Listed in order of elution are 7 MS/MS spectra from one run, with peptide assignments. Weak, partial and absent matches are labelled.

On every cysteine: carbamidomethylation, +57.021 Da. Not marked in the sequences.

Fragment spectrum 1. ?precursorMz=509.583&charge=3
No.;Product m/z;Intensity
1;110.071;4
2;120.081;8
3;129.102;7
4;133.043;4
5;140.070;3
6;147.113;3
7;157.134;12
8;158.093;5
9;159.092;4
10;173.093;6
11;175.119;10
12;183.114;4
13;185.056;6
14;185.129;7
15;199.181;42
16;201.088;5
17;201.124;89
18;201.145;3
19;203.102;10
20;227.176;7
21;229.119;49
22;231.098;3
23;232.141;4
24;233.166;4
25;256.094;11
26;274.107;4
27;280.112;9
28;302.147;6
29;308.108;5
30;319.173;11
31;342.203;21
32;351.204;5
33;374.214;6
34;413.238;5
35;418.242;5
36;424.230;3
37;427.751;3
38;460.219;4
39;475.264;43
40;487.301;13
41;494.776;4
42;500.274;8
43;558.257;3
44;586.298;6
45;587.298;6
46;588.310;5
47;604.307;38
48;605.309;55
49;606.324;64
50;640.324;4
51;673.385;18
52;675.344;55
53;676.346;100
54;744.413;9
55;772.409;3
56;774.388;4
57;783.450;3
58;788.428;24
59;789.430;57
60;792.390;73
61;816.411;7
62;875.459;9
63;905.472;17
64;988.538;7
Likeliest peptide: TECFLSDQEIRK picked at isotope +1 (low, 50%)
Ions assigned: 147.113 y1, 788.428 y6, 875.459 y7, 988.538 y8, 494.776 y8++, 231.098 b2, 129.102 y1-H2O, 203.102 a2, 120.081 imm. F, 133.043 imm. C(cam), 789.430 y6 13C

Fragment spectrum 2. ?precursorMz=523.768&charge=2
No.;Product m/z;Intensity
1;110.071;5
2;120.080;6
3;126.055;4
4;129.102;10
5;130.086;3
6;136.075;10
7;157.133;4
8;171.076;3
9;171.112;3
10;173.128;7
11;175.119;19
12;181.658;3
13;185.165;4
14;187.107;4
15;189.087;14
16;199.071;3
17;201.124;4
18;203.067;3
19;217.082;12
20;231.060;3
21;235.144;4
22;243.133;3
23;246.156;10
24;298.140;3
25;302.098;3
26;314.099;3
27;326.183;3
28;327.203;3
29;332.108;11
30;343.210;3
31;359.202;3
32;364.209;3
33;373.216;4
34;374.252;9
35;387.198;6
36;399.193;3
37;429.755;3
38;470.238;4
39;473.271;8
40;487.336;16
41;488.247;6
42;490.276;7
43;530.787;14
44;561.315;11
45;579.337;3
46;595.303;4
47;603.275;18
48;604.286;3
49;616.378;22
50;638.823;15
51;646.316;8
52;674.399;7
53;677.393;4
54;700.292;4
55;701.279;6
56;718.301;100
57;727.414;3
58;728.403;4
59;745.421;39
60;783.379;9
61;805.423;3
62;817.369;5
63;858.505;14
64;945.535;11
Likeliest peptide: AN(deam)GEIAFPAR (high, 90%)
PTMs: deamidation on N2
Formula: C46H71N13O15
Intensity explained: 13%
Protein match: Uncharacterized glycosyltransferase Rv1524 (Rv1524, P9WN07)
Order not fixed by the main ion series: N2-E4
Ions assigned: 175.119 y1, 246.156 y2, 343.210 y3, 490.276 y4, 561.315 y5, 674.399 y6, 488.247 y9++, 326.183 y3-NH3, 120.080 imm. F

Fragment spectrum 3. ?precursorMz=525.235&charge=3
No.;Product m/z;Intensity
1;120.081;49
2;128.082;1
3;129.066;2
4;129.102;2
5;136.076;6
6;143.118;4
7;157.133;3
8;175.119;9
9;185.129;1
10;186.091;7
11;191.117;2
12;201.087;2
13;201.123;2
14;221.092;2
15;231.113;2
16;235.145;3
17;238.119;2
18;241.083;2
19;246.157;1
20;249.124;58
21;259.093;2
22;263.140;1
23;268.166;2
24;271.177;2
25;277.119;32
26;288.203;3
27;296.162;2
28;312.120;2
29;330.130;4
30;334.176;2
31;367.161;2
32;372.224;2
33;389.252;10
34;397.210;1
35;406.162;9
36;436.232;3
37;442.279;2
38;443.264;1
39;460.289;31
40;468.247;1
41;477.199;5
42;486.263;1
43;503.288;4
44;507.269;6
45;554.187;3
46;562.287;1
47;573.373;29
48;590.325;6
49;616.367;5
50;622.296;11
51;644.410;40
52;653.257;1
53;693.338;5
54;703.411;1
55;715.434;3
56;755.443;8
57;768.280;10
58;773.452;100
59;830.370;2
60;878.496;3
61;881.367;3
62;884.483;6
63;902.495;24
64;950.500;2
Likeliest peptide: ADDHDVDLADAW(kyn)AR (low, 40%)
Ions assigned: 175.119 y1, 246.157 y2, 436.232 y3, 507.269 y4, 622.296 y5, 693.338 y6, 554.187 b5, 653.257 b6, 768.280 b7, 881.367 b8

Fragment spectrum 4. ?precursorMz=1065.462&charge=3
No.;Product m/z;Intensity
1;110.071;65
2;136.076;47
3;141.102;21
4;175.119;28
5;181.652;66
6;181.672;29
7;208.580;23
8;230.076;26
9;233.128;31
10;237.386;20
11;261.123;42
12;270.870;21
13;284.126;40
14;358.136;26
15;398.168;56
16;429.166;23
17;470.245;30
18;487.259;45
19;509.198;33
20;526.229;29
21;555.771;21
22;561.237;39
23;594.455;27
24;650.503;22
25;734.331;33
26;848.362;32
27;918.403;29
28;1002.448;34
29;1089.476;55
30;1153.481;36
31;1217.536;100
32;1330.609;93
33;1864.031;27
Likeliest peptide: YPADNQIDVGANDMSAHIQSM(ox)ANSCPNTR picked at isotope +1 (moderate, 75%); YPADN(deam)QIDVGANDMSAHIQSM(ox)ANSCPNTR (very low, 5%); YPADNQ(deam)IDVGANDMSAHIQSM(ox)ANSCPNTR (very low, 5%)
The 1 Da shift has two readings: isotope or deamidation.
Protein match: Probable carboxylesterase Culp2 (cut2, P9WP41)
Ions assigned for the first candidate: 175.119 y1, 487.259 y4, 734.331 y6, 848.362 y7, 1153.481 y10, 1089.476 y20++, 261.123 b2, 561.237 b5, 470.245 y4-NH3, 1002.448 y9-CH4SO, 1217.536 y11-CH4SO, 233.128 a2, 284.126 int(PAD), 358.136 int(DNQ), 398.168 int(PADN), 526.229 int(PADNQ), 110.071 imm. H, 136.076 imm. Y

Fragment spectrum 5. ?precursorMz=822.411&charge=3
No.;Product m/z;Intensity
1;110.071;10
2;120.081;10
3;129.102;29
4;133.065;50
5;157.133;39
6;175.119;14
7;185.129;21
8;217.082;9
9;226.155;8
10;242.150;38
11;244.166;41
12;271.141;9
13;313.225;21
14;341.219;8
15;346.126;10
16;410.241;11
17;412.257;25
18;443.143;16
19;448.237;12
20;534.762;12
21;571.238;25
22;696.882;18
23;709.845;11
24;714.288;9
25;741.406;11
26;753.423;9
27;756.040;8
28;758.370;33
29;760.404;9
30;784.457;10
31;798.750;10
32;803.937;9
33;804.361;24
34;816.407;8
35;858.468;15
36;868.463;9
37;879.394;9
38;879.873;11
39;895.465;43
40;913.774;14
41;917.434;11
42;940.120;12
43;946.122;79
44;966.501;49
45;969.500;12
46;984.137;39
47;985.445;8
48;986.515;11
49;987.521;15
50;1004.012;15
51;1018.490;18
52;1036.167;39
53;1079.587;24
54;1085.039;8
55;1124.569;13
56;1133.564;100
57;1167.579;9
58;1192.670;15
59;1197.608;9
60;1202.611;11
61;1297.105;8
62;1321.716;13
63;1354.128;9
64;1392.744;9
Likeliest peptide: TDELDATHTPIFHQVEGLAVDR picked at isotope +1 (very low, 35%); TDELDATHTPIFHQ(deam)VEGLAVDR (very low, 15%)
The 1 Da shift has two readings: isotope or deamidation.
Ions assigned for the first candidate: 175.119 y1, 858.468 y8, 986.515 y9, 1124.569 y20++, 217.082 b2, 346.126 b3, 969.500 y9-NH3, 816.407 precursor-NH3+++, 110.071 imm. H, 120.081 imm. F, 987.521 y9 13C

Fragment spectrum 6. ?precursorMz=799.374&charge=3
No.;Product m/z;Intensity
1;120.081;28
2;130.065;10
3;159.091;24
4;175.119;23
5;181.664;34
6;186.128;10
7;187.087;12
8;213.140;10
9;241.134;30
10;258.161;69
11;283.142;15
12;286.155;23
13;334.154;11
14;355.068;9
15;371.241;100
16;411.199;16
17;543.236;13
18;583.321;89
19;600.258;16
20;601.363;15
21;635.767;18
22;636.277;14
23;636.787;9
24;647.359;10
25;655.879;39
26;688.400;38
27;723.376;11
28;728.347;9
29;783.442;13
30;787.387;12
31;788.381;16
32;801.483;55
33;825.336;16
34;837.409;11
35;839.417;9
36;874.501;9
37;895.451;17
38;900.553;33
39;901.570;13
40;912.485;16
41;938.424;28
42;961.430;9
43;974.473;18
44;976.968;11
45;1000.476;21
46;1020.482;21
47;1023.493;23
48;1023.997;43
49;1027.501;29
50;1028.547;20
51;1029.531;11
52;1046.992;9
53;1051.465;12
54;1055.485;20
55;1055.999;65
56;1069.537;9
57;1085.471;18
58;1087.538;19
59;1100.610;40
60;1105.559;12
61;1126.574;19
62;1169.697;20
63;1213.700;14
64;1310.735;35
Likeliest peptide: WVASVEELM(ox)NAVDESIPDPVR with an aluminium ion in place of three protons (+23.958 Da) (unlocalised) (high, 90%)
Protein match: Elongation factor Tu (tuf, P9WNN1)
Ions assigned: 175.119 y1, 371.241 y3, 583.321 y5, 783.442 y7, 912.485 y8, 1027.501 y9, 1126.574 y10, 1020.482 y18++, 1055.999 y19++, 286.155 b2, 825.336 b7, 938.424 b8, 1085.471 b9, 895.451 y8-NH3, 1046.992 y19-H2O++, 258.161 a2, 159.091 imm. W

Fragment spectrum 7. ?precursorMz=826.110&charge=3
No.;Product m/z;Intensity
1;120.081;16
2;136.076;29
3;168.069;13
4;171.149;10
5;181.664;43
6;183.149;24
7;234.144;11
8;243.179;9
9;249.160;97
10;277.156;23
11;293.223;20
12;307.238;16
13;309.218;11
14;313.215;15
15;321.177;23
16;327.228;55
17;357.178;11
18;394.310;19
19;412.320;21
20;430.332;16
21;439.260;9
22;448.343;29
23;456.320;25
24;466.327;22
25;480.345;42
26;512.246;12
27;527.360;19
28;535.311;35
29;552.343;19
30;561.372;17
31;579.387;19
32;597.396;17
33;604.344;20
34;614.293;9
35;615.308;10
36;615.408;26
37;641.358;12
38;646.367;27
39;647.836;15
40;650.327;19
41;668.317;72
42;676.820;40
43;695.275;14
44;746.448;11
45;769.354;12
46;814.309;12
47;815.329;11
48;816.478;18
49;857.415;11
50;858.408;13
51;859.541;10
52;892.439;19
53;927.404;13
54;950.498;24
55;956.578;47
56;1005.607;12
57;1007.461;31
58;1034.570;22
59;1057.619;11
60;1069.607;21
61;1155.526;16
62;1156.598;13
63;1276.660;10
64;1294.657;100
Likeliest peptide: PLLDLPWDIQESPAGM(ox)AVAPLVK (low, 60%)
Ions assigned: 456.320 y4, 527.360 y5, 1069.607 y11, 535.311 y11++, 439.260 b4, 552.343 b5, 950.498 b8, 183.149 a2

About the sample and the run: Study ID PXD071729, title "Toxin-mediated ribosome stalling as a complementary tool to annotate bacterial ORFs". Sample species: Mycobacterium tuberculosis H37Rv. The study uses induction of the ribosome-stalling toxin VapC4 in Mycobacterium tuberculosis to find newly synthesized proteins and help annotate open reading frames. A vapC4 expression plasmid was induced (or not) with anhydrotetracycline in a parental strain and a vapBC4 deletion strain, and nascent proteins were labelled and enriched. Proteins were cut into peptides with trypsin. The instrument in this experiment was Orbitrap Eclipse.